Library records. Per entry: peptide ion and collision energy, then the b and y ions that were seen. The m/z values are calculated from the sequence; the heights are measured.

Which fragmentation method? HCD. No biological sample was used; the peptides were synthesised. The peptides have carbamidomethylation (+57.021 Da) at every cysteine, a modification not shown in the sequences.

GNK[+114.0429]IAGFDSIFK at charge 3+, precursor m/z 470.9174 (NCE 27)
147.113 6 y1+
172.072 8 b2+
207.608 8 b3++
264.150 1 b4++
294.181 24 y2+
299.669 2 b5++
378.700 11 y6++
407.211 2 y7++
407.265 5 y3+
414.210 60 b3+
442.729 2 y8++
494.297 24 y4+
527.294 26 b4+
598.331 9 b5+
609.324 61 y5+
620.340 5 y10++
655.352 12 b6+
756.393 24 y6+
802.421 1 b7+
813.414 100 y7+
884.451 61 y8+
997.535 4 y9+
1004.480 1 b9+

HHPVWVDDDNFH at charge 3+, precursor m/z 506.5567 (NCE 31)
156.077 100 y1+
236.127 5 b4++
275.125 90 b2+
303.145 18 y2+
324.125 1 y5++
329.166 39 b5++
372.178 2 b3+
378.701 9 b6++
381.638 1 y6++
417.188 9 y3+
431.172 1 y7++
436.214 5 b7++
471.246 79 b4+
532.215 16 y4+
647.242 23 y5+
657.326 51 b5+
762.269 83 y6+
861.337 26 y7+
1047.417 5 y8+

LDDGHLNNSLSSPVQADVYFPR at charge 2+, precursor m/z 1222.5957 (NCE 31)
175.119 11 y1+
272.172 53 y2+
419.240 35 y3+
538.226 89 b5+
582.303 26 y4+
651.310 72 b6+
681.372 81 y5+
765.353 34 b7+
796.399 23 y6+
867.436 25 y7+
879.396 26 b8+
966.428 20 b9+
995.495 32 y8+
1022.516 10 y18++
1051.027 9 y19++
1079.512 18 b10+
1094.563 6 y9+
1108.540 15 y20++
1166.054 3 y21++
1166.544 19 b11+
1191.616 100 y10+
1253.576 14 b12+
1278.648 48 y11+
1365.680 67 y12+
1449.697 6 b14+
1478.764 26 y13+
1565.796 28 y14+
1577.755 5 b15+
1648.792 2 b16+
1679.839 23 y15+
1763.819 4 b17+
1793.882 38 y16+
1862.888 3 b18+
1906.966 16 y17+

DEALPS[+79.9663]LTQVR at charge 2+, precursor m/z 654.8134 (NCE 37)
175.119 14 y1+
245.077 100 b2+
274.187 3 y2+
316.114 57 b3+
402.246 3 y3+
429.198 2 b4+
440.718 10 y7++
497.260 2 y8++
503.294 8 y4+
616.378 6 y5+

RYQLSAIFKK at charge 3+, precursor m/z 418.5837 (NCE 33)
147.113 32 y1+
224.619 9 b3++
268.184 3 y4++
275.208 26 y2+
303.702 3 y5++
320.172 27 b2+
324.677 6 b5++
347.218 5 y6++
422.276 35 y3+
448.230 100 b3+
535.360 18 y4+
561.314 26 b4+
606.397 19 y5+
648.346 10 b5+
693.429 21 y6+
719.383 15 b6+
806.513 2 y7+
832.468 3 b7+
979.536 1 b8+

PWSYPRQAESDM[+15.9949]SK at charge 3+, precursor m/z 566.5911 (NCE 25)
147.113 2 y1+
234.145 2 y2+
284.139 22 b2+
371.171 3 b3+
381.180 4 y3+
394.198 1 b6++
534.235 3 b4+
558.267 2 b9++
582.769 11 y10++
659.297 4 b11++
664.301 9 y11++
707.817 100 y12++
800.857 46 y13++